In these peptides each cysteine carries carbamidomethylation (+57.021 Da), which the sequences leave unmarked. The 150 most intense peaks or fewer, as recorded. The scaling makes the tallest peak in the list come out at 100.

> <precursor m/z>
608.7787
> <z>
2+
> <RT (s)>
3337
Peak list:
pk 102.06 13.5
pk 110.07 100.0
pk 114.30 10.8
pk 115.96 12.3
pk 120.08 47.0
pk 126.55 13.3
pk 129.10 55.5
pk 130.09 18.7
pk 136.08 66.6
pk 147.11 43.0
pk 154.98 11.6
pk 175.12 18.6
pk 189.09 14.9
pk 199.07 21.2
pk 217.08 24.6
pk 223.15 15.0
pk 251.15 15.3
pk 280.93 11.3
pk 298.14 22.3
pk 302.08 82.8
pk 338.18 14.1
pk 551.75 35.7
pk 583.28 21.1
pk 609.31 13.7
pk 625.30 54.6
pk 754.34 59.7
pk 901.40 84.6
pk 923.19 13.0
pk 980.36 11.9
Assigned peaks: 175.12 -> y1 +R, 338.18 -> y2 +Y, 625.30 -> y5 +GTE, 754.34 -> y6 +E, 901.40 -> y7 +F, 217.08 -> b2 +DT, 199.07 -> b2-H2O, 298.14 -> b3-H2O, 189.09 -> a2, 102.06 -> immonium E, 120.08 -> immonium F, 136.08 -> immonium Y
First choice: DTVFEGTEYR (99%)
PTMs: none | Chemical formula: C53H77N13O20 | Calculated monoisotopic mass: 1215.5408 Da | Bonds covered: 6 of 9 | Neutral mass: 1215.543 Da | Order not fixed by the main ion series: D1-T2, G6-E8

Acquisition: Species sampled: Arabidopsis thaliana. Digested with trypsin. How were the spectra acquired? On Q Exactive HF, using HCD.